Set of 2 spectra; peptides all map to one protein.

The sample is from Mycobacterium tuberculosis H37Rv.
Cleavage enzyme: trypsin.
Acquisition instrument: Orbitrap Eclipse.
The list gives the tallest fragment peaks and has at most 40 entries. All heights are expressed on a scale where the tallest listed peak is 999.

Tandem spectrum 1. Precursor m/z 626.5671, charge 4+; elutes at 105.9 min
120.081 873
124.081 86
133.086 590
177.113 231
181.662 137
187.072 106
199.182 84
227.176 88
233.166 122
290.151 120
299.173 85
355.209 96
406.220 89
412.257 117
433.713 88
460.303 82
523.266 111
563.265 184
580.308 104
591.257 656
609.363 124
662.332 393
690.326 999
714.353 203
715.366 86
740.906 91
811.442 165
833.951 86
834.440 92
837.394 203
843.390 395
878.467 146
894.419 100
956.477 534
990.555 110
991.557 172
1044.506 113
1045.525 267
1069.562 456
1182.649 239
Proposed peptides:
1) DRDGFVFGEGGALLLIETEEHAK	0.99
What each peak is: 690.326 -> b6, 120.081 -> Imm-F, 591.257 -> b5, 956.477 -> y8, 1069.562 -> y9, 843.390 -> y7, 662.332 -> a6, 1182.649 -> y10, 714.353 -> y6, 837.394 -> b7, 563.265 -> a5, 187.072 -> int. GE, 894.419 -> b8, 355.209 -> y3, 740.906 -> y14++, 227.176 -> int. LL, 833.951 -> y16++, 299.173 -> int. GGAL, 199.182 -> int. LL-CO

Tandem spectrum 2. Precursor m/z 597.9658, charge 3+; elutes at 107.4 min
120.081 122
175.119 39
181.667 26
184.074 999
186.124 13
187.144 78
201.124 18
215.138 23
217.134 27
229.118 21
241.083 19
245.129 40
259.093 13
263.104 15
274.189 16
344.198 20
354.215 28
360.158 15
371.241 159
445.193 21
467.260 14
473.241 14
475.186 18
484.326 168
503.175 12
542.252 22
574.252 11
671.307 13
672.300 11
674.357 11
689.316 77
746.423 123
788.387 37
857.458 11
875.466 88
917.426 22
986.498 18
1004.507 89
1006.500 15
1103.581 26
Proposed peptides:
1) TLDDPFVEEFDLPVR	0.99
What each peak is: 484.326 -> y4, 371.241 -> y3, 746.423 -> y6, 120.081 -> Imm-F, 1004.507 -> y8, 875.466 -> y7, 187.144 -> a2, 689.316 -> b6, 245.129 -> int. PF, 175.119 -> y1, 788.387 -> b7, 354.215 -> y3-NH3, 217.134 -> int. PF-CO, 1103.581 -> y9, 215.138 -> b2, 917.426 -> b8, 542.252 -> b5, 445.193 -> b4, 229.118 -> int. LD, 344.198 -> int. PFV, 241.083 -> int. EE-H2O, 475.186 -> int. DDPF, 201.124 -> int. LD-CO, 986.498 -> y8-H2O, 274.189 -> y2, 263.104 -> int. FD, 360.158 -> int. DPF, 473.241 -> int. PFVE, 186.124 -> y3++, 259.093 -> int. EE, 671.307 -> b6-H2O, 674.357 -> y11++, 857.458 -> y7-H2O

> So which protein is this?
3-oxoacyl-[acyl-carrier-protein] synthase 2 (kasB, P9WQD7).

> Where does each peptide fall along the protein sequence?
TLDDPFVEEFDLPVR (44-58), DRDGFVFGEGGALLLIETEEHAK (233-255).

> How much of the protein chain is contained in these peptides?
9% of the sequence (38 out of 417 residues).